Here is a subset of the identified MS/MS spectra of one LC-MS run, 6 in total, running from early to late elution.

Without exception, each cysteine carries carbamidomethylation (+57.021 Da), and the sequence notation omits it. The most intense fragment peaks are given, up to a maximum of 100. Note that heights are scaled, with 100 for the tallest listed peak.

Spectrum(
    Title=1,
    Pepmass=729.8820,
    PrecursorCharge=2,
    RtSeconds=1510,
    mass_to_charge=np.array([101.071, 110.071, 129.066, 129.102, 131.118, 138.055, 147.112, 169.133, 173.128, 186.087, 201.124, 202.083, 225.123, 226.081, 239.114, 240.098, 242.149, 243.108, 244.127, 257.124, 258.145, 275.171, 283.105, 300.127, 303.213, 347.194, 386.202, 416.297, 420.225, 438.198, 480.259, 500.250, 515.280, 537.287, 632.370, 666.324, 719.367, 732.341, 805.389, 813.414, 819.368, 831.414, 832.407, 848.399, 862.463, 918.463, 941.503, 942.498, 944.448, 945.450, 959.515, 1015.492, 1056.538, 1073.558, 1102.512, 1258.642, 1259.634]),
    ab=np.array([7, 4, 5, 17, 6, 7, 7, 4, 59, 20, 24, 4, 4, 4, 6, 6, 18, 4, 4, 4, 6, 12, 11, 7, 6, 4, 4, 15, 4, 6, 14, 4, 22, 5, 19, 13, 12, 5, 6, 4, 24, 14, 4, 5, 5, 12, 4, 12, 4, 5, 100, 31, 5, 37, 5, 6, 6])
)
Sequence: SLGQNPTESEIRK
Match confidence: 99%
Molecular formula: C60H103N19O23
Share of listed intensity explained: 57%
Fragment matches:
959.52 y8
173.13 a2
1073.56 y9
201.12 b2
186.09 int. GQ
632.37 y5
129.10 y1-H2O
416.30 y3
480.26 y8²⁺
942.50 y8-NH3
101.07 immonium Q
147.11 y1
258.15 b3
1258.64 y11
303.21 y2
862.46 y7
537.29 y9²⁺
1056.54 y9-NH3
243.11 int. QN
386.20 b4
500.25 b5
941.50 y8-H2O
Apparently also in the isolation window: VGSNSPVSGCPAAEK (2+), giving b3 244.13, y3 347.19, y5 515.28, y8 819.37, y10 1015.49, y11 1102.51

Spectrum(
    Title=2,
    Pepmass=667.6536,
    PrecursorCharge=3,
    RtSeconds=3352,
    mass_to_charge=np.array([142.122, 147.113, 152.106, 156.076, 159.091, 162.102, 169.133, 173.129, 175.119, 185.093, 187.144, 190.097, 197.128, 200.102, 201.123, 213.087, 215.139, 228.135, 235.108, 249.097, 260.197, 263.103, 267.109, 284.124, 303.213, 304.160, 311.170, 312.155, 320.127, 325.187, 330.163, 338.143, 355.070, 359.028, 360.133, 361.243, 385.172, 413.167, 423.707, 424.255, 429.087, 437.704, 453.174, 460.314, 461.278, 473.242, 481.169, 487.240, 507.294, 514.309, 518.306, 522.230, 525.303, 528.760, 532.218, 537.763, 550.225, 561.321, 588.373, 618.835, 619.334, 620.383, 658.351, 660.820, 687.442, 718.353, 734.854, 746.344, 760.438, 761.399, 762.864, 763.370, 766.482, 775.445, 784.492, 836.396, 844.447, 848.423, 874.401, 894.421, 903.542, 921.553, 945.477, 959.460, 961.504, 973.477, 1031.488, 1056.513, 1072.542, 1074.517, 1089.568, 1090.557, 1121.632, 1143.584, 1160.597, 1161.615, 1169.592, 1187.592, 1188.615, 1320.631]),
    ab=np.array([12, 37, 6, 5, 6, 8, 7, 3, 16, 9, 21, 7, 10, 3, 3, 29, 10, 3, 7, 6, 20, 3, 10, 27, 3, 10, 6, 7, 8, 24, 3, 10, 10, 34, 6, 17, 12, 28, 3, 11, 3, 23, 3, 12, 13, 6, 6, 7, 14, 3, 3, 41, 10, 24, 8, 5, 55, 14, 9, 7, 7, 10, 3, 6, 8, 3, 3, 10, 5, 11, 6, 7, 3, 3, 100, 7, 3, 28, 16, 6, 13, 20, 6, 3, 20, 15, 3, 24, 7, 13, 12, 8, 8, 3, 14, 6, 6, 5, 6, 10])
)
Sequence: LTDFGFCAQLSNEQSKR
Match confidence: 99%
Molecular formula: C85H133N25O29S
Share of listed intensity explained: 17%
Fragment matches:
848.42 y7
187.14 a2
961.50 y8
175.12 y1
1160.60 y10
1089.57 y9
761.40 y6
215.14 b2
197.13 b2-H2O
1320.63 y11
1072.54 y9-NH3
763.37 y13²⁺+i
836.40 y14²⁺
312.16 b3-H2O
660.82 y11²⁺
762.86 y13²⁺
303.21 y2
330.16 b3
1143.58 y10-NH3
518.31 y4

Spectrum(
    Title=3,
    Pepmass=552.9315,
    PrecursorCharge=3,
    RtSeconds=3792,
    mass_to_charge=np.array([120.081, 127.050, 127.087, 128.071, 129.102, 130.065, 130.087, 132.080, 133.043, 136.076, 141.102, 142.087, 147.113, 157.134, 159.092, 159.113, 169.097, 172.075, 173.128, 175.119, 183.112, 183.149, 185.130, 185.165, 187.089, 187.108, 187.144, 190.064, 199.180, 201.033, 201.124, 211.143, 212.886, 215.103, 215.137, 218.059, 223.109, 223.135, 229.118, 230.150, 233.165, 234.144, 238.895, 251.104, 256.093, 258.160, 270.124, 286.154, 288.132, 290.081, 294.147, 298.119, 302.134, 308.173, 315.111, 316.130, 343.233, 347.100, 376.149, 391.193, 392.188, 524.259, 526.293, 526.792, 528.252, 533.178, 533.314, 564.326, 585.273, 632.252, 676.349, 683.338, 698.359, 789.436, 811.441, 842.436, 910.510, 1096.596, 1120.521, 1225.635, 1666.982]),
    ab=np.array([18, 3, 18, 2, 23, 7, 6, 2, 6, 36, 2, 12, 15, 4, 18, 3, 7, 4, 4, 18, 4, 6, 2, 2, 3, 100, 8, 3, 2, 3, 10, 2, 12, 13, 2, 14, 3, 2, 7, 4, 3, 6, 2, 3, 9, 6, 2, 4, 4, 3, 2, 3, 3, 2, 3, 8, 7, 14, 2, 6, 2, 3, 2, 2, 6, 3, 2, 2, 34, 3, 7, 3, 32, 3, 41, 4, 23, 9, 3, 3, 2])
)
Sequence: DVGCEWVILGHSER
Match confidence: 99%
Molecular formula: C71H109N21O23S
Share of listed intensity explained: 53%
Fragment matches:
187.11 a2
811.44 y7
585.27 y5
698.36 y6
910.51 y8
159.09 immonium W
175.12 y1
347.10 int. GCE
218.06 int. GC
215.10 b2
1096.60 y9
316.13 int. EW
133.04 immonium C(cam)
391.19 y3
528.25 y4
288.13 int. EW-CO
286.15 y2-H2O
290.08 int. CE
190.06 int. GC-CO
298.12 int. EW-H2O
533.18 int. GCEW
1225.64 y10
308.17 int. LGH

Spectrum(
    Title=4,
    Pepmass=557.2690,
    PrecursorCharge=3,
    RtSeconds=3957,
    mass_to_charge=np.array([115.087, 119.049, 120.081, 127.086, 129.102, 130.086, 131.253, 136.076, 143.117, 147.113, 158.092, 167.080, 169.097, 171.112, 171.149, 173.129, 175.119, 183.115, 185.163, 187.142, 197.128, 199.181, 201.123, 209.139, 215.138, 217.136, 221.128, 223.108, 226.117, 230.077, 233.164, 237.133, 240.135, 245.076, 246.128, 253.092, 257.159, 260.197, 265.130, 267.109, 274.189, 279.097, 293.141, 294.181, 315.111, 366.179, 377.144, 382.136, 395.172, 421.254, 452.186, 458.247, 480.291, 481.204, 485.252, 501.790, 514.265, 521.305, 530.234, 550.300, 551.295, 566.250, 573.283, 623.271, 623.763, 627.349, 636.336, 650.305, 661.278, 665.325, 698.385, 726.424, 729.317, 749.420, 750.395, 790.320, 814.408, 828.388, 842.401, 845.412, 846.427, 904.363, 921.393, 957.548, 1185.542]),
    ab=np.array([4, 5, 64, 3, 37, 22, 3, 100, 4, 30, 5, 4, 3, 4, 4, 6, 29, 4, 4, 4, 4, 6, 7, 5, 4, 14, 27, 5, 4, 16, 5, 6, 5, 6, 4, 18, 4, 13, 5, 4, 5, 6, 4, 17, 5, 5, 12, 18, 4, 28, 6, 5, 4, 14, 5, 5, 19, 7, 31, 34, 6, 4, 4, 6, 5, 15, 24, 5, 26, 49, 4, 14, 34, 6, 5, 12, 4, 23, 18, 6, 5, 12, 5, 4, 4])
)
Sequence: TFVHEDIYDEFVR
Match confidence: 95%
Molecular formula: C77H108N18O24
Share of listed intensity explained: 48%
Fragment matches:
136.08 immonium Y
120.08 immonium F
665.33 y5
729.32 b6
550.30 y4
175.12 y1
421.25 y3
221.13 a2
828.39 y6
842.40 b7
382.14 int. HED
481.20 int. VHED
279.10 int. YD
245.08 int. ED
237.13 int. VH
158.09 y1-NH3
485.25 b4
274.19 y2
366.18 int. VHE
209.14 int. VH-CO
267.11 int. HE
814.41 a7
1185.54 y9
257.16 y2-NH3

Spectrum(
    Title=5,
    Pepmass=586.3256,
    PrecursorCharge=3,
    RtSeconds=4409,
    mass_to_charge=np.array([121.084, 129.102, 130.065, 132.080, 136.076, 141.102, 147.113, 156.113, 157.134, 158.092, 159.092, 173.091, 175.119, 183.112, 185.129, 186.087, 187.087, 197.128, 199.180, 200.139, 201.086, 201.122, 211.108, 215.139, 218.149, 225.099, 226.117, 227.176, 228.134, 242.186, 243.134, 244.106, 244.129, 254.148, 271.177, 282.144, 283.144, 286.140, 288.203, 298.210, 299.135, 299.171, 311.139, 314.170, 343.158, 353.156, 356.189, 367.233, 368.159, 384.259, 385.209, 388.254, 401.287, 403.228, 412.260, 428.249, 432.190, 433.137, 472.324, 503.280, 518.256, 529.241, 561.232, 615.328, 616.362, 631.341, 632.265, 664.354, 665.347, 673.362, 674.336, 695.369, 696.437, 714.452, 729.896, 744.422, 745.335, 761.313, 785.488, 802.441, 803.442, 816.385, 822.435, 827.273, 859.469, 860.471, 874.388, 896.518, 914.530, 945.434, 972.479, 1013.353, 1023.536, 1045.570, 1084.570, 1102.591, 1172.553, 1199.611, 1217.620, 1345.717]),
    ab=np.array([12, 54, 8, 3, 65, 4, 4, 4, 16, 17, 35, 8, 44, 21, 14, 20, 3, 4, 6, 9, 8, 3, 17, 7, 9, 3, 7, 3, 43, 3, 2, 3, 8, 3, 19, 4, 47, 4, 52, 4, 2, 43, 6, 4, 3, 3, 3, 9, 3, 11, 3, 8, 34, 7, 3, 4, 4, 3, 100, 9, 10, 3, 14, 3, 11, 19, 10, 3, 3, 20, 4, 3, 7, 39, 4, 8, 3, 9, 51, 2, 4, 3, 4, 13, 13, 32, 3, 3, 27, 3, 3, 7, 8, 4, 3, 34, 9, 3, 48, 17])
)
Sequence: INAIKDGMEAEIALLR
Match confidence: 99%
Molecular formula: C76H133N21O24S
Share of listed intensity explained: 59%
Fragment matches:
472.32 y4
288.20 y2
785.49 y7
1217.62 y11
175.12 y1
228.13 b2
299.17 b3
714.45 y6
401.29 y3
1102.59 y10
914.53 y8
186.09 int. NA
673.36 y12²⁺
271.18 a3
211.11 b2-NH3
158.09 y1-NH3
1345.72 y12
157.13 int. AI-CO
185.13 int. AI
384.26 y3-NH3
1172.55 b11
200.14 a2
244.13 int. KD
173.09 int. EA-CO
201.09 int. EA
696.44 y6-H2O
215.14 int. EI-CO
199.18 int. LL-CO
822.44 y15²⁺
282.14 b3-NH3
314.17 int. AEI
298.21 int. IAL
729.90 y13²⁺
1045.57 y9
428.25 int. AIKD
432.19 int. KDGM
242.19 int. IK
695.37 b7-NH3
972.48 b9
1199.61 y11-H2O
385.21 int. AEIA
433.14 int. DGME
227.18 int. LL
664.35 y12-H2O²⁺
896.52 y8-H2O
243.13 int. EI
Apparently also in the isolation window: FYGWIDGIAK (2+), giving y1 147.11, y2 218.15, b2 311.14, b3 368.16, y4 388.25, y5 503.28, y6 616.36, y7 802.44, y8 859.47

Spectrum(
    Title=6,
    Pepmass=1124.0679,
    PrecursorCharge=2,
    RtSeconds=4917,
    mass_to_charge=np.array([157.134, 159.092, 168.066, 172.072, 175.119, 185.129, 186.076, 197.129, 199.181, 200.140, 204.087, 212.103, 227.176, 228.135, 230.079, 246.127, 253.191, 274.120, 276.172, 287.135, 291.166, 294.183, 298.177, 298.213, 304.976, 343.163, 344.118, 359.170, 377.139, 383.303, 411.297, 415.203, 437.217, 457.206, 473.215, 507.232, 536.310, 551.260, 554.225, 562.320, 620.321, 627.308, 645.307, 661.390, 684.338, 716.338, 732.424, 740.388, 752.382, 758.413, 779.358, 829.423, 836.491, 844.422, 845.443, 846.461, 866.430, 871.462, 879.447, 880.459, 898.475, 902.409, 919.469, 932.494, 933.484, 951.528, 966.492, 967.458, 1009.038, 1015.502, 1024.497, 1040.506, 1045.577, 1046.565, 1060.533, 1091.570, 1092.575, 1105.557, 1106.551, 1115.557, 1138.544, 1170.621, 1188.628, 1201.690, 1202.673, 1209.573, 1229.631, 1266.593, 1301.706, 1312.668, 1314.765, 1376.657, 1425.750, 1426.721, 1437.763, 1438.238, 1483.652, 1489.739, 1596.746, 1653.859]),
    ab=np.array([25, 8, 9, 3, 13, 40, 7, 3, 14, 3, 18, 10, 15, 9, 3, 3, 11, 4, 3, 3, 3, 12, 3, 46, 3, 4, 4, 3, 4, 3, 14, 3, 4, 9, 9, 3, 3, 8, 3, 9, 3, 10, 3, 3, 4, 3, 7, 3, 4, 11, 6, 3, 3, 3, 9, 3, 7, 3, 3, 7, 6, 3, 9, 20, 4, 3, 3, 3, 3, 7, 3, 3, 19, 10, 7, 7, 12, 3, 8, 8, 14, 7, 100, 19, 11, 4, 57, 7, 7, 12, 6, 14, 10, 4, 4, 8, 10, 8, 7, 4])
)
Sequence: LTESVDLLM(ox)PNVGEIIGGSMR
Match confidence: 90%
Molecular formula: C95H163N25O33S2
Share of listed intensity explained: 18%
Fragment matches:
1229.63 b11
1376.66 y13
175.12 y1
1312.67 y13-CH4SO
627.31 b6-H2O
1425.75 y14-CH4SO
919.47 y9
1115.56 b10
1489.74 y14
1653.86 y16-CH4SO
507.23 y5
197.13 b2-H2O
620.32 y6
844.42 y8-H2O
740.39 b7-H2O
645.31 b6
871.46 b8

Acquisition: organism=Dreissena polymorpha. The study looks for immune proteins of the zebra mussel Dreissena polymorpha by exposing pooled hemolymph ex vivo for 4 h to the protozoan Cryptosporidium parvum or to RNA poly I:C (a virus mimic), against unexposed controls. Hemocytes and plasma were analysed separately by label-free shotgun proteomics, with five replicates per condition and compartment. The proteins had been digested by trypsin. Measurements were performed with Q Exactive HF as the instrument.